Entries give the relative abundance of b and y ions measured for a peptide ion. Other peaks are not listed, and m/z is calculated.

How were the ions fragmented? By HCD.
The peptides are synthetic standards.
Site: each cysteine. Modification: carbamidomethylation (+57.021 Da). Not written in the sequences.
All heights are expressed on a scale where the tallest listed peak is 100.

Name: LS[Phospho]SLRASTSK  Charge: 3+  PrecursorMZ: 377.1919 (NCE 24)
147.113 40 y1
234.145 23 y2
281.090 7 b2
319.157 2 b5^2
325.185 11 y6^2
335.193 10 y3
381.727 24 y7^2
422.225 8 y4
425.243 100 y8^2
493.262 12 y5
508.742 98 y9^2
649.363 5 y6

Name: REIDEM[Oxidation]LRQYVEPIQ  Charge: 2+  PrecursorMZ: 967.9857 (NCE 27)
147.076 11 y1
260.160 5 y2
286.151 5 b2
357.213 26 y3
399.235 5 b3
486.256 6 y4
514.262 100 b4
594.296 3 b9^2
643.305 11 b5
725.361 8 b11^2
789.883 78 b12^2
876.446 3 y7
894.951 31 b14^2
903.424 3 b7
1032.547 2 y8
1059.525 3 b8
1145.631 3 y9
1292.667 5 y10
1421.709 38 y11
1536.736 3 y12
1649.820 3 y13
1778.863 3 y14

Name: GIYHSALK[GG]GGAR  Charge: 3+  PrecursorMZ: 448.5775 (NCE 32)
171.113 23 b2
175.119 7 y1
246.156 2 y2
301.672 8 y5^2
303.178 10 y3
358.214 4 y6^2
360.199 100 y4
471.235 7 b4
505.778 10 y9^2
521.277 1 b9^2
549.788 2 b10^2
558.267 7 b5
585.307 2 b11^2
587.310 9 y10^2
602.337 20 y5
629.304 21 b6
643.852 1 y11^2
715.421 5 y6
742.388 17 b7
786.458 5 y7
873.490 18 y8

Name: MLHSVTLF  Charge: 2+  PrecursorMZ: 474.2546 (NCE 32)
166.086 100 y1
279.170 9 y2
382.191 31 b3
469.223 19 b4
568.291 11 b5
669.339 27 b6
782.423 5 b7

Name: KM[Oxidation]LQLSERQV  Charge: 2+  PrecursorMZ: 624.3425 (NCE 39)
246.145 5 y2
276.138 13 b2
402.246 22 y3
501.774 2 b8^2
517.280 2 b4
531.289 10 y4
618.321 52 y5
731.405 64 y6
859.463 59 y7
972.547 100 y8
1119.583 8 y9

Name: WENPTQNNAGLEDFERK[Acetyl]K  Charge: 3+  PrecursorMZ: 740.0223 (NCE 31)
147.113 12 y1
316.129 36 b2
317.218 11 y2
375.219 4 y5^2
430.172 15 b3
473.319 6 y3
582.306 7 y9^2
602.362 4 y4
674.846 6 y11^2
731.868 27 y12^2
749.430 22 y5
795.897 14 y13^2
846.421 28 y14^2
864.457 24 y6
894.947 100 y15^2
951.969 42 y16^2
993.500 29 y7
1016.490 10 y17^2
1106.584 12 y8
1163.605 36 y9
1234.643 18 y10
1462.729 18 y12

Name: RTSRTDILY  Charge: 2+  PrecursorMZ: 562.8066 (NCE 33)
182.081 10 y1
251.148 3 b4^2
295.165 6 y2
301.672 2 b5^2
359.186 100 b6^2
415.728 15 b7^2
472.270 20 b8^2
867.457 1 y7
968.505 3 y8

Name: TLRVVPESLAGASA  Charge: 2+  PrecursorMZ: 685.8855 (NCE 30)
177.087 64 y2
215.139 4 b2
248.124 7 y3
305.146 10 y4
371.240 6 b3
376.183 12 y5
398.240 5 b7^2
441.756 33 b8^2
498.298 42 b9^2
533.816 64 b10^2
562.327 59 b11^2
569.377 100 b5
597.846 10 b12^2
641.362 8 b13^2
666.430 2 b6
795.472 18 b7
802.394 16 y9
882.504 49 b8
995.588 39 b9
1066.625 47 b10
1123.647 32 b11
1156.632 2 y12
1194.684 29 b12

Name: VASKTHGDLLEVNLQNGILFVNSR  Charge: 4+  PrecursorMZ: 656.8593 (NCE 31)
171.113 13 b2
175.119 11 y1
258.145 3 b3
262.151 5 y2
311.669 2 y5^2
368.211 4 y6^2
376.194 12 y3
398.701 4 b8^2
455.243 10 b9^2
475.262 31 y4
511.785 8 b10^2
573.972 2 b16^3
574.315 3 y10^2
576.306 26 b11^2
592.979 17 b17^3
622.331 65 y5
625.841 20 b12^2
668.369 2 b19^3
681.368 3 b7
682.862 34 b13^2
717.392 2 b20^3
735.415 100 y6
737.412 9 y13^2
739.404 17 b14^2
796.395 5 b8
803.433 9 b15^2
817.439 3 b23^3
848.499 8 y7
860.455 5 b16^2
888.966 19 b17^2
905.520 16 y8
909.479 7 b9
945.508 4 b18^2
1019.563 19 y9
1022.563 7 b10
1147.622 2 y10
1151.605 7 b11
1250.674 4 b12
1364.717 3 b13

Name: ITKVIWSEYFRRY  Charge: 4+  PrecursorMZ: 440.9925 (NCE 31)
182.081 11 y1
215.139 3 b2
343.234 2 b3
402.711 8 y5^2
442.302 10 b4
467.233 7 y6^2
510.749 50 y7^2
516.277 8 y11^3
549.960 15 y12^3
555.386 3 b5
603.788 52 y8^2
660.330 53 y9^2
709.864 100 y10^2
773.912 3 y11^2

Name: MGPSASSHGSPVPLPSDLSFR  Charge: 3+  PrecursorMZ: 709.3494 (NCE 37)
175.119 13 y1
189.069 3 b2
286.122 2 b3
322.187 2 y2
409.219 6 y3
411.211 23 y7^2
444.191 1 b5
450.187 4 b10^2
467.753 1 y8^2
498.714 4 b11^2
522.303 33 y4
548.248 2 b12^2
596.774 1 b13^2
637.330 11 y5
653.316 2 b14^2
724.362 22 y6
755.314 3 b8
812.336 4 b9
821.415 100 y7
899.368 18 b10
934.499 8 y8
996.420 4 b11
1031.552 48 y9
1095.489 18 b12
1130.620 2 y10
1227.673 5 y11
1305.626 2 b14
1314.705 1 y12
1371.727 2 y13

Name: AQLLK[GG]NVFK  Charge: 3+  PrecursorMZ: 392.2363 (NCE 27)
147.113 40 y1
197.128 5 y3^2
200.103 100 b2
294.181 65 y2
313.187 31 b3
375.219 7 y5^2
393.250 17 y3
426.271 6 b4
431.761 30 y6^2
488.303 25 y7^2
507.293 46 y4
668.409 2 b5
749.430 39 y5
862.515 16 y6

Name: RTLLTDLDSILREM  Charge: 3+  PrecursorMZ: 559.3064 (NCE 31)
150.058 10 y1
242.666 1 b4^2
279.101 1 y2
293.190 2 b5^2
331.189 4 y5^2
350.703 2 b6^2
371.240 14 b3
407.245 3 b7^2
435.202 28 y3
464.759 3 b8^2
484.324 27 b4
508.275 4 b9^2
548.286 100 y4
585.372 12 b5
661.370 26 y5
699.409 11 b12^2
700.399 88 b6
748.402 40 y6
763.930 6 b13^2
813.483 13 b7
863.429 33 y7
928.510 19 b8
976.513 2 y8
1015.542 13 b9
1128.626 2 b10